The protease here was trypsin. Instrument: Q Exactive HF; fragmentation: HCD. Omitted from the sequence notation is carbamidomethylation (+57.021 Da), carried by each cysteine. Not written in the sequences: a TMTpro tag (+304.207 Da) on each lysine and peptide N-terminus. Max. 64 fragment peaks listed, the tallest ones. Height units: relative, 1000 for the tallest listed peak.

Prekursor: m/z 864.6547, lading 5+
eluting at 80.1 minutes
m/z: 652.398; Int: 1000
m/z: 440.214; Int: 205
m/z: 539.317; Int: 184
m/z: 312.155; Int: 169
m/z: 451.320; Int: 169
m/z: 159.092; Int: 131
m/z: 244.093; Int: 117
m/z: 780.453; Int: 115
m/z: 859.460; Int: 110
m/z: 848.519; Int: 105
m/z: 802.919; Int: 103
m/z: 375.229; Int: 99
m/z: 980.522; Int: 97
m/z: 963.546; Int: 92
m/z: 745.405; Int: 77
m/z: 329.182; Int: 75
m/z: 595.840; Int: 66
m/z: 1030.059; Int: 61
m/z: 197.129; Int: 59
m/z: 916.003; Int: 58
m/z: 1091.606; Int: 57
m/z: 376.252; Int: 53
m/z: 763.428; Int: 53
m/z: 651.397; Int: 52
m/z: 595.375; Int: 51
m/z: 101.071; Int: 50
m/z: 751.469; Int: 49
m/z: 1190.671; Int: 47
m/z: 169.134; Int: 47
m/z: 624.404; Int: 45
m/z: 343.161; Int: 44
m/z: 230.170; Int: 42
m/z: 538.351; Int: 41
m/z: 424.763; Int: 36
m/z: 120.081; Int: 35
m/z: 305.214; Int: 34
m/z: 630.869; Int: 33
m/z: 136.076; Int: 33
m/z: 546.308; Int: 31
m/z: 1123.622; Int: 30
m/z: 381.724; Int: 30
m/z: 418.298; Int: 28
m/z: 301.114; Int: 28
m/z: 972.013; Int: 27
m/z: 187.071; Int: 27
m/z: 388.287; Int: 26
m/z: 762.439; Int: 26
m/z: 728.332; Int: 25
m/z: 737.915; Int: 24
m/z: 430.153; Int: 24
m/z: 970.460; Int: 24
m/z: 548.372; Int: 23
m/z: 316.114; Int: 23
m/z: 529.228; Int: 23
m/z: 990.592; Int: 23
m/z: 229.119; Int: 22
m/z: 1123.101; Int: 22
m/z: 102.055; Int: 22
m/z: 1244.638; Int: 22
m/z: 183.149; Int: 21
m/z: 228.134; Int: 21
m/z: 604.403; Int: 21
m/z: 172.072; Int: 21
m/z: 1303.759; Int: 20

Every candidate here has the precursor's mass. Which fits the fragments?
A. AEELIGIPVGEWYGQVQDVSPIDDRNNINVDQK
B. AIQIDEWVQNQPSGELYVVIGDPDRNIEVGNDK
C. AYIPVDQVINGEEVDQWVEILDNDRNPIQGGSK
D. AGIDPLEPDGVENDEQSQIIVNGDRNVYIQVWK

C fits best. Matching the b and y ions to the spectrum gives 2 for A, 2 for B, 22 for C and 2 for D.

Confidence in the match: 0.99
Fragment ions:
immonium Q 101.071
immonium E 102.055
immonium Y 136.076
immonium W 159.092
int PV-28 169.134
int NG 172.072
int GE 187.071
int PV 197.129
int QV 228.134
int EV 229.119
int DQ 244.093
int NGE 301.114
tag ion 305.214
int PVD 312.155
int GEE 316.114
int VDQ 343.161
b1 376.252
y5-18^2 381.724
int NGEE 430.153
int PVDQ 440.214
y1 451.320
y2 538.351
b2 539.317
y3 595.375
a3 624.404
y9^2 630.869
b3 652.398
y11^2 745.405
y5-18 762.439
y5-17 763.428
y5 780.453
y12^2 802.919
b5 848.519
y13^2 859.460
y14^2 916.003
b6 963.546
y15-17^2 972.013
y15^2 980.522
y7 990.592
y16^2 1030.059
b7 1091.606
y17^2 1123.101
b8 1190.671
y19^2 1244.638
b9 1303.759